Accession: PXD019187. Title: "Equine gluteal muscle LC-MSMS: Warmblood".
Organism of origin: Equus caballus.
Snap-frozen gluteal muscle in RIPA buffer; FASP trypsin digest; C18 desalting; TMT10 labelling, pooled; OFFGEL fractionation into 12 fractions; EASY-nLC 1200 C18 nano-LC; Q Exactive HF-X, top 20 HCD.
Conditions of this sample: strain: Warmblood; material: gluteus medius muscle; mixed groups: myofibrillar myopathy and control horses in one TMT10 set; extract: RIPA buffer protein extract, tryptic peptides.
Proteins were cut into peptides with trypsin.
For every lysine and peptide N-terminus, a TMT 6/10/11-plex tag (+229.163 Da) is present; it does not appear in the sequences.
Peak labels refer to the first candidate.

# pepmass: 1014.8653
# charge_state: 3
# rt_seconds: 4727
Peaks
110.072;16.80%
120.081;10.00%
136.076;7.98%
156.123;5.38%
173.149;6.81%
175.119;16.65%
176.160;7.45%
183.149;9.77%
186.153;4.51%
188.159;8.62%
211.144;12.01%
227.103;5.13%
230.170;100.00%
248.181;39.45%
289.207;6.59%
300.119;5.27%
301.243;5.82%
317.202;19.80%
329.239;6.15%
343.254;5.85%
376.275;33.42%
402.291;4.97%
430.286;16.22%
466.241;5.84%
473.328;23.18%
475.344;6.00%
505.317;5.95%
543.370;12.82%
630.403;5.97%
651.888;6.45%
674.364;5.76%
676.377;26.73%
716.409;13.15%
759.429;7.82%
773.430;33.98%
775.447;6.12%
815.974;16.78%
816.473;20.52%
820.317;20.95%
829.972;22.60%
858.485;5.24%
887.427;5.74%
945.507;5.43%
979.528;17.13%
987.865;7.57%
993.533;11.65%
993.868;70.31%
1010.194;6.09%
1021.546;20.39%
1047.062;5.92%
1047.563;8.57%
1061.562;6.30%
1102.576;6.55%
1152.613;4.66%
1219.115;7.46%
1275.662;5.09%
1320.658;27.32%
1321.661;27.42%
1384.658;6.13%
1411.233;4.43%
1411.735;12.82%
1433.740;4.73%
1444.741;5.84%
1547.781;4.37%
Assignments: 175.119 (y1 +R), 466.241 (y4 +FSG), 676.377 (y6 +PI), 775.447 (y7 +V), 1384.658 (y12), 317.202 (b1 +S), 430.286 (b2 +L), 543.370 (b3 +L), 630.403 (b4 +S), 816.473 (b6 +GE), 945.507 (b7 +E), 651.888 (b8++ +K), 716.409 (b9++ +E), 773.430 (b10++ +N), 829.972 (b11++ +L), 979.528 (b14++ +PSD), 858.485 (y8-CH4SO), 1021.546 (y9-CH4SO), 1320.658 (y12-CH4SO), 1433.740 (y13-CH4SO), 1547.781 (y14-CH4SO), 289.207 (a1), 402.291 (a2), 993.533 (precursor-CH4SO+++), 300.119 (internal-PSD), 120.081 (immonium F), 136.076 (immonium Y), 230.170 (intact tag), 1321.661 (y12-CH4SO 13C)
Proposed peptide: SLLSGEEKENLPSDYM[+15.9949]VPIFSGR (99%)
Monoisotopic mass: 3041.5785 Da
Mass error: -1.5 ppm
Share of listed intensity explained: 53%
Cleavages seen: 15 of 22
Organism: Equus caballus
Neutral mass: 3041.574 Da
Residues whose order the peaks leave open: G5-E6, P12-D14, Y15-M16, P18-I19, F20-G22